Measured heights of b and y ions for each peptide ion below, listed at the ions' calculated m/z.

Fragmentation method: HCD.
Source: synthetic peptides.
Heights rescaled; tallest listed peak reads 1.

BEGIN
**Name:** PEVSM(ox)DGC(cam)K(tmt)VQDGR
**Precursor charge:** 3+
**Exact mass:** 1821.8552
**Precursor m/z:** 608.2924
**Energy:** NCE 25
| mz | rel_int | annotation |
| --- | --- | --- |
| 863.409 | 0.280 | y13 2+ |
| 798.887 | 1.000 | y12 2+ |
| 796.368 | 0.290 | b12 2+ |
| 749.353 | 0.774 | y11 2+ |
| 705.837 | 0.172 | y10 2+ |
| 674.826 | 0.054 | b10 2+ |
| 632.319 | 0.194 | y9 2+ |
| 574.806 | 0.430 | y8 2+ |
| 560.238 | 0.032 | b5 |
| 546.295 | 0.032 | y7 2+ |
| 475.226 | 0.054 | y4 |
| 466.280 | 0.054 | y6 2+ |
| 413.203 | 0.043 | b4 |
| 347.167 | 0.043 | y3 |
| 326.171 | 0.269 | b3 |
| 232.140 | 0.344 | y2 |
| 227.103 | 0.591 | b2 |
| 175.119 | 0.054 | y1 |
END

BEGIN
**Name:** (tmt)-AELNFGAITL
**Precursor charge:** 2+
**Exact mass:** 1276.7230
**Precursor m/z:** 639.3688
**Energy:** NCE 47
| mz | rel_int | annotation |
| --- | --- | --- |
| 932.504 | 0.050 | b7 |
| 861.467 | 0.350 | b6 |
| 804.445 | 0.170 | b5 |
| 657.377 | 1.000 | b4 |
| 543.334 | 0.430 | b3 |
| 474.292 | 0.020 | y5 |
| 430.250 | 0.730 | b2 |
| 301.207 | 0.210 | b1 |
| 233.150 | 0.210 | y2 |
| 132.102 | 0.120 | y1 |
END

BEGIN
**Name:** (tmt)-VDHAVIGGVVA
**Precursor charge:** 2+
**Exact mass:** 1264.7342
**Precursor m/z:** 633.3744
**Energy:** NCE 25
| mz | rel_int | annotation |
| --- | --- | --- |
| 1077.625 | 0.040 | b9 |
| 978.557 | 0.030 | b8 |
| 921.536 | 0.010 | b7 |
| 864.514 | 0.060 | b6 |
| 751.430 | 0.110 | b5 |
| 652.362 | 0.040 | b4 |
| 588.851 | 0.390 | b10 2+ |
| 581.324 | 0.020 | b3 |
| 539.316 | 1.000 | b9 2+ |
| 515.319 | 0.040 | y6 |
| 489.782 | 0.960 | b8 2+ |
| 461.271 | 0.110 | b7 2+ |
| 444.266 | 0.010 | b2 |
| 432.761 | 0.170 | b6 2+ |
| 402.235 | 0.020 | y5 |
| 376.219 | 0.200 | b5 2+ |
| 189.123 | 0.080 | y2 |
END

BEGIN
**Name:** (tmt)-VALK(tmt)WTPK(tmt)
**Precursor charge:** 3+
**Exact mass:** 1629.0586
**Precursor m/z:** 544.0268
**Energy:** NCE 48
| mz | rel_int | annotation |
| --- | --- | --- |
| 870.618 | 0.040 | b4 |
| 760.456 | 0.080 | y4 |
| 651.421 | 0.050 | y7 2+ |
| 615.902 | 0.030 | y6 2+ |
| 579.376 | 0.030 | b6 2+ |
| 574.376 | 0.160 | y3 |
| 559.360 | 0.030 | y5 2+ |
| 528.852 | 0.050 | b5 2+ |
| 513.360 | 0.290 | b3 |
| 473.328 | 1.000 | y2 |
| 435.812 | 0.190 | b4 2+ |
| 400.276 | 0.590 | b2 |
| 376.276 | 0.400 | y1 |
| 329.239 | 0.540 | b1 |
| 237.168 | 0.010 | y2 2+ |
END

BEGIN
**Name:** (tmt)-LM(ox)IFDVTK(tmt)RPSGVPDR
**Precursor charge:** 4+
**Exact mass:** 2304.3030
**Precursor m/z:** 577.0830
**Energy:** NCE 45
| mz | rel_int | annotation |
| --- | --- | --- |
| 964.538 | 0.030 | b6 |
| 908.518 | 0.030 | y14 2+ |
| 865.469 | 0.030 | b5 |
| 851.976 | 0.040 | y13 2+ |
| 838.502 | 0.010 | b10 2+ |
| 778.441 | 0.030 | y12 2+ |
| 750.442 | 0.010 | b4 |
| 727.373 | 0.380 | y7 |
| 720.928 | 0.040 | y11 2+ |
| 711.925 | 0.020 | b8 2+ |
| 671.394 | 0.040 | y10 2+ |
| 630.321 | 0.070 | y6 |
| 620.870 | 0.010 | y9 2+ |
| 606.014 | 0.020 | y14 3+ |
| 603.374 | 0.040 | b3 |
| 568.319 | 0.020 | y13 3+ |
| 543.289 | 0.080 | y5 |
| 519.297 | 0.020 | y12 3+ |
| 490.290 | 0.100 | b2 |
| 486.267 | 0.020 | y4 |
| 480.954 | 0.280 | y11 3+ |
| 442.241 | 0.020 | y8 2+ |
| 414.249 | 0.100 | y9 3+ |
| 387.199 | 0.150 | y3 |
| 364.190 | 0.020 | y7 2+ |
| 343.254 | 0.280 | b1 |
| 290.146 | 0.010 | y2 |
| 175.119 | 1.000 | y1 |
END

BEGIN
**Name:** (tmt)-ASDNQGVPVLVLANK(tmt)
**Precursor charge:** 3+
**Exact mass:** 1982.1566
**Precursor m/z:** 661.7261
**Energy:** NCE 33
| mz | rel_int | annotation |
| --- | --- | --- |
| 1210.663 | 0.040 | b10 |
| 1097.579 | 0.090 | b9 |
| 1082.714 | 0.220 | y8 |
| 901.458 | 1.000 | b7 |
| 886.592 | 0.120 | y6 |
| 802.389 | 0.500 | b6 |
| 773.508 | 0.190 | y5 |
| 745.368 | 0.060 | b5 |
| 674.440 | 0.400 | y4 |
| 617.309 | 0.060 | b4 |
| 561.356 | 0.620 | y3 |
| 541.860 | 0.060 | y8 2+ |
| 503.266 | 0.080 | b3 |
| 490.319 | 0.410 | y2 |
| 376.276 | 0.140 | y1 |
| 301.207 | 0.030 | b1 |
END

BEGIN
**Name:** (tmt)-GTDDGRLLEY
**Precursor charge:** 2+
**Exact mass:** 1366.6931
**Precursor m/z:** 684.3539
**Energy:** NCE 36
| mz | rel_int | annotation |
| --- | --- | --- |
| 1081.516 | 0.060 | y9 |
| 980.468 | 0.040 | y8 |
| 865.441 | 0.450 | y7 |
| 750.414 | 1.000 | y6 |
| 618.293 | 0.940 | b4 |
| 593.817 | 0.320 | b9 2+ |
| 537.292 | 0.010 | y4 |
| 529.296 | 0.120 | b8 2+ |
| 503.266 | 0.590 | b3 |
| 472.754 | 0.080 | b7 2+ |
| 424.208 | 0.010 | y3 |
| 416.212 | 0.370 | b6 2+ |
| 388.239 | 0.070 | b2 |
| 311.124 | 0.030 | y2 |
| 287.192 | 0.080 | b1 |
| 182.081 | 0.080 | y1 |
END

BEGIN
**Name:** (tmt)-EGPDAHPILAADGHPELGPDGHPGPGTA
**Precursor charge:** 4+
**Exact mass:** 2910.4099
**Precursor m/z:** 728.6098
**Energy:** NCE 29
| mz | rel_int | annotation |
| --- | --- | --- |
| 1473.754 | 0.020 | b13 |
| 1301.612 | 0.190 | y14 |
| 1204.559 | 0.020 | y13 |
| 1138.561 | 0.060 | b21 2+ |
| 1075.517 | 0.120 | y12 |
| 1038.511 | 0.390 | y22 2+ |
| 989.984 | 0.070 | y21 2+ |
| 975.500 | 0.010 | b17 2+ |
| 962.433 | 0.200 | y11 |
| 933.463 | 0.210 | b7 |
| 905.411 | 0.120 | y10 |
| 876.900 | 0.120 | y19 2+ |
| 856.421 | 0.040 | b24 3+ |
| 841.382 | 0.060 | y18 2+ |
| 837.414 | 0.150 | b23 3+ |
| 836.410 | 0.520 | b6 |
| 805.910 | 0.260 | b14 2+ |
| 805.063 | 0.200 | b22 3+ |
| 762.042 | 0.150 | y24 3+ |
| 759.376 | 0.100 | b21 3+ |
| 748.350 | 0.150 | y16 2+ |
| 740.369 | 0.070 | b20 3+ |
| 737.380 | 0.250 | b13 2+ |
| 708.870 | 0.300 | b12 2+ |
| 699.351 | 0.600 | b5 |
| 693.331 | 0.190 | y8 |
| 692.676 | 0.190 | y22 3+ |
| 669.676 | 0.090 | b18 3+ |
| 651.310 | 0.420 | y14 2+ |
| 650.669 | 0.120 | b17 3+ |
| 628.314 | 0.660 | b4 |
| 615.838 | 0.140 | b10 2+ |
| 612.974 | 0.250 | b16 3+ |
| 580.319 | 0.230 | b9 2+ |
| 537.609 | 0.100 | b14 3+ |
| 523.777 | 0.240 | b8 2+ |
| 499.251 | 1.000 | y6 |
| 467.235 | 0.080 | b7 2+ |
| 418.709 | 0.530 | b6 2+ |
| 416.234 | 0.020 | b2 |
| 402.198 | 0.050 | y5 |
| 359.213 | 0.040 | b1 |
| 345.177 | 0.170 | y4 |
END